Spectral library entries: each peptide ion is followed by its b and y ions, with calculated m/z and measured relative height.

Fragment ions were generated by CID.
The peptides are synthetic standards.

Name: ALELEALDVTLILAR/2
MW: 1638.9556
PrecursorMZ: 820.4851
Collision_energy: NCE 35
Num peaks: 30
246.156 2 y2
314.171 7 b3
359.240 25 y3
393.266 4 y7(2+)
427.255 8 b4
472.324 45 y4
507.321 6 y9(2+)
542.840 8 y10(2+)
556.298 49 b5
585.408 100 y5
607.361 7 y11(2+)
627.335 33 b6
686.456 70 y6
728.424 20 y13(2+)
740.419 47 b7
784.967 10 y14(2+)
785.524 29 y7
855.446 29 b8
900.551 50 y8
954.514 56 b9
1013.635 36 y9
1055.562 69 b10
1084.672 20 y10
1168.646 30 b11
1213.715 25 y11
1281.730 33 b12
1326.799 4 y12
1394.814 9 b13
1455.842 1 y13
1465.851 20 b14

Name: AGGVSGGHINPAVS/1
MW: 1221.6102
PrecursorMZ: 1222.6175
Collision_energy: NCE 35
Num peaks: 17
373.208 1 y4
429.209 1 b6
486.231 1 b7
600.335 1 y6
623.290 9 b8
736.374 24 b9
737.394 4 y7
794.416 1 y8
850.417 50 b10
851.437 4 y9
938.469 3 y10
947.469 2 b11
1018.506 14 b12
1037.537 1 y11
1094.559 4 y12
1117.575 100 b13
1151.580 1 y13

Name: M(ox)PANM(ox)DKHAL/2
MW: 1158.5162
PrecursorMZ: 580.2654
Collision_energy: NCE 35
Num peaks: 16
203.139 1 y2
245.095 10 b2
316.133 5 b3
340.198 26 y3
410.670 3 b7(2+)
458.221 46 y8(2+)
468.293 30 y4
479.199 11 b8(2+)
514.718 100 b9(2+)
692.238 15 b6
730.355 6 y6
820.333 14 b7
844.398 17 y7
915.435 16 y8
957.392 1 b8
1012.488 5 y9